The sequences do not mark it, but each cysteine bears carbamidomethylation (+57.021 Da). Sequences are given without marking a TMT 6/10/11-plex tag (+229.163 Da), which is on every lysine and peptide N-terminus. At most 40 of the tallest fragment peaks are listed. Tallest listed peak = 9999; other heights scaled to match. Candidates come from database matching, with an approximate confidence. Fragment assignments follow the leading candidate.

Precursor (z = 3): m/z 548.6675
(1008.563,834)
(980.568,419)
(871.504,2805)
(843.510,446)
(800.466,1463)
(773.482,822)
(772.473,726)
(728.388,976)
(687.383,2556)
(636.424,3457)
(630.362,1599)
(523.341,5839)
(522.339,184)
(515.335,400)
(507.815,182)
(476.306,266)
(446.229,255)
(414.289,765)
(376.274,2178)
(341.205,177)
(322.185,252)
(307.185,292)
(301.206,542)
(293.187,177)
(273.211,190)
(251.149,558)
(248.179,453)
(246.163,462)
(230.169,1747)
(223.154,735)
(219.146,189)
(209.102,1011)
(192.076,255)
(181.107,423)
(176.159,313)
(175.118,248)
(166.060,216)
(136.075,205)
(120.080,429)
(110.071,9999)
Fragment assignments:
ion	m/z
Imm-H	110.071
Imm-F	120.080
int. AH-CO	181.107
int. AH	209.102
int. HL-CO	223.154
tag ion	230.169
int. HL	251.149
a1	273.211
b1	301.206
int. IAH	322.185
y1	376.274
b2	414.289
y7++	507.815
b3	515.335
y2	523.341
b4	630.362
y3	636.424
b5	687.383
a6	772.473
y4	773.482
b6	800.466
a7	843.510
b7	871.504
a8	980.568
b8	1008.563
Peptide matches:
- ALTN[Deamidated]GIAHLFK	99%
Mods: deamidation on N4
Elemental formula: C71[13C]8H128N16[15N]2O19
Calculated monoisotopic mass: 1642.9812 Da
Error: -0.3 ppm
Share of listed intensity explained: 90%
Bonds covered: 10 of 10
Observed mass: 1642.981 Da

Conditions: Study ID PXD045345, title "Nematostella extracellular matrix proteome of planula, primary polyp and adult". The sample originates from Nematostella vectensis. Sample conditions: material: decellularized mesoglea (extracellular matrix). Proteolytic enzyme: trypsin. The experiment used Q Exactive as its mass spectrometer.